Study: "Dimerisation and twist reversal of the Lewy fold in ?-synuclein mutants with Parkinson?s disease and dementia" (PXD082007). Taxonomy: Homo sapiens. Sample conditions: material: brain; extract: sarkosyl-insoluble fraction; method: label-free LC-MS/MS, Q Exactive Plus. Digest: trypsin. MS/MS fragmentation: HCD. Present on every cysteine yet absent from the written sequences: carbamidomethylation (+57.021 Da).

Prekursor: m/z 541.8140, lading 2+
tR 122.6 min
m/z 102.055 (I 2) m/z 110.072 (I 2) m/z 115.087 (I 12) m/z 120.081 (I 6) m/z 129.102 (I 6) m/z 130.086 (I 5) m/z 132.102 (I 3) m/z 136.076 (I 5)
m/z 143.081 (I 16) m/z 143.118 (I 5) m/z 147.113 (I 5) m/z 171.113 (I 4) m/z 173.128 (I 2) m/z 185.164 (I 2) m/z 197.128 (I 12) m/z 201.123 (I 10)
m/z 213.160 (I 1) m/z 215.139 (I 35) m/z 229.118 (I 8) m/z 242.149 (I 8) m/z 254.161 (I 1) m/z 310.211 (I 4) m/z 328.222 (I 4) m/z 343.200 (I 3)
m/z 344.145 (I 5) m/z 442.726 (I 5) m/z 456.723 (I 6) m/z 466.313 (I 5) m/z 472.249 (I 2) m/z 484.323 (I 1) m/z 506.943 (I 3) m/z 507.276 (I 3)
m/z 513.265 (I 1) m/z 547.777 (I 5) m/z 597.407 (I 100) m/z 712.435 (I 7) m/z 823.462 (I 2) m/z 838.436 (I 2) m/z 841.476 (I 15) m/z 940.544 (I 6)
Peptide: AAVEDPRVLL 99%
Modifications: none
Elemental formula: C48H83N13O15
Calculated mass: 1081.6132 Da
Precursor mass error: +0.3 ppm
Intensity explained: 65%
Bond coverage: 6 of 9
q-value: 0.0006
Organism: Homo sapiens
Residues whose order the peaks leave open: P6-V8
Assigned peaks: E immonium = 102.055; a(2) = 115.087; y(1) = 132.102; b(2) = 143.081; internal AV-CO = 143.118; internal AV = 171.113; internal VL-CO = 185.164; internal VE-CO = 201.123; internal VL = 213.160; internal VE = 229.118; b(3) = 242.149; internal PR = 254.161; internal VED = 344.145; internal PRVL = 466.313; y(5) = 597.407; y(6) = 712.435; y(7)-H2O = 823.462; b(8) = 838.436; y(7) = 841.476; y(8) = 940.544